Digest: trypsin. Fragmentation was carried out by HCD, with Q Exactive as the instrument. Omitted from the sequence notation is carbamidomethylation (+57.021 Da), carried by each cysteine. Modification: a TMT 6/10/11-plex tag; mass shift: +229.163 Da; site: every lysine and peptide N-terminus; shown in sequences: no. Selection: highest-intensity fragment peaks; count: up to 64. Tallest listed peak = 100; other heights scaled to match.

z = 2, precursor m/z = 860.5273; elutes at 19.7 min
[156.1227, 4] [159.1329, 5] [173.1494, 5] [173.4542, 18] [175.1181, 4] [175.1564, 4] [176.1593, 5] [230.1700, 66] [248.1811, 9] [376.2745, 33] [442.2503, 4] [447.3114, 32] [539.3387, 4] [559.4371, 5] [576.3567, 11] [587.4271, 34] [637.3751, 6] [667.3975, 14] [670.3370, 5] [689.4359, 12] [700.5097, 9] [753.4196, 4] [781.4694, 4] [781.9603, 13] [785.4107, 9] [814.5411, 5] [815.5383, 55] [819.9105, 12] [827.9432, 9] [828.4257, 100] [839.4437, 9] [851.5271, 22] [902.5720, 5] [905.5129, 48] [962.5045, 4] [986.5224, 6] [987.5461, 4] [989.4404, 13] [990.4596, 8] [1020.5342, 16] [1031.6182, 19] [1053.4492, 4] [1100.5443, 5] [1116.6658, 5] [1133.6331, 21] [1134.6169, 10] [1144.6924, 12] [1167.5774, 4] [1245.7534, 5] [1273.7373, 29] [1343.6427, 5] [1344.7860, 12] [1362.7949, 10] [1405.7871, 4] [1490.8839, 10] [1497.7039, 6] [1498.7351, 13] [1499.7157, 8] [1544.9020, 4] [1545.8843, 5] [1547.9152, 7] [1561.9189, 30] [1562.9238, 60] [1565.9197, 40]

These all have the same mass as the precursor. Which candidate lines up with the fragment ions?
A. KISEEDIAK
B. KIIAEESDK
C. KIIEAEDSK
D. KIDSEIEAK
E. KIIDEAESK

Answer: D

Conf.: very high
Interpreted peaks:
376.2745: y(1) +K
447.3114: y(2) +A
576.3567: y(3) +E
689.4359: y(4) +I
905.5129: y(6) +SE
1020.5342: y(7) +D
1133.6331: y(8) +I
587.4271: b(1) +K
700.5097: b(2) +I
815.5383: b(3) +D
902.5720: b(4) +S
1031.6182: b(5) +E
1144.6924: b(6) +I
1273.7373: b(7) +E
637.3751: b(7)++
1344.7860: b(8) +A
559.4371: a(1)
851.5271: p-H2O++
230.1700: whole tag